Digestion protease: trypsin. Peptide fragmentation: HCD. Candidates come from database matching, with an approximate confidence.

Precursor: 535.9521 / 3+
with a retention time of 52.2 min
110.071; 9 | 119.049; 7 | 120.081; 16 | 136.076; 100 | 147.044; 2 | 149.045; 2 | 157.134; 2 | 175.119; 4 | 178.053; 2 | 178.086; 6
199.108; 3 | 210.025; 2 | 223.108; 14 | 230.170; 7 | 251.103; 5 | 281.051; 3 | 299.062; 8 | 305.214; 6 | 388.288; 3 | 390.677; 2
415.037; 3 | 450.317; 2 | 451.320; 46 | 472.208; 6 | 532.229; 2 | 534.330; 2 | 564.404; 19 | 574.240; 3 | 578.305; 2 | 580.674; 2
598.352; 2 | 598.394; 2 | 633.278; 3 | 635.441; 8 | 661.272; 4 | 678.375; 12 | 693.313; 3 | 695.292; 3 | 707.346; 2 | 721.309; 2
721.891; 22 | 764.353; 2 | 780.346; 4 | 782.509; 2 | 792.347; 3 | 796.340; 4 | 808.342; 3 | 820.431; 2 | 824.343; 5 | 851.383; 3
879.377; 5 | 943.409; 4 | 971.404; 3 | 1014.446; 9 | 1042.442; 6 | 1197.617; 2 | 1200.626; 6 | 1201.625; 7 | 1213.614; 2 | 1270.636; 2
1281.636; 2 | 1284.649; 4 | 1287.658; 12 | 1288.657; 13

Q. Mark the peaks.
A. 451.32 -> y1 +K[+304.2071], 564.40 -> y2 +L, 635.44 -> y3 +A, 782.51 -> y4 +F, 534.33 -> y6^2+ +RE, 678.38 -> y8^2+ +C[+57.0215]Q, 721.89 -> y9^2+ +S, 251.10 -> b2 +YS, 695.29 -> b5 +C[+57.0215]QR, 824.34 -> b6 +E, 971.40 -> b7 +F, 1042.44 -> b8 +A, 223.11 -> a2, 796.34 -> a6, 943.41 -> a7, 1014.45 -> a8, 532.23 -> internal-SC[+57.0215]QR, 574.24 -> internal-C[+57.0215]QRE, 120.08 -> immonium F, 136.08 -> immonium Y, 305.21 -> intact tag

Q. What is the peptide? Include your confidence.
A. YSC[+57.0215]QREFALK[+304.2071]
Est. probability: 0.99
Also possible: -

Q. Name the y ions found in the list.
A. y1, y2, y3, y4, y6, y8 and y9.

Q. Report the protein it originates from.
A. Citrate synthase, mitochondrial (Cs, Q9CZU6, Mus musculus), residues 357 to 366; it is shared, with other genes numbering 1.

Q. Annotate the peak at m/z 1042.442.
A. m/z 1042.442 represents b8, namely the first 8 residues (YSCQREFA), charge 1+.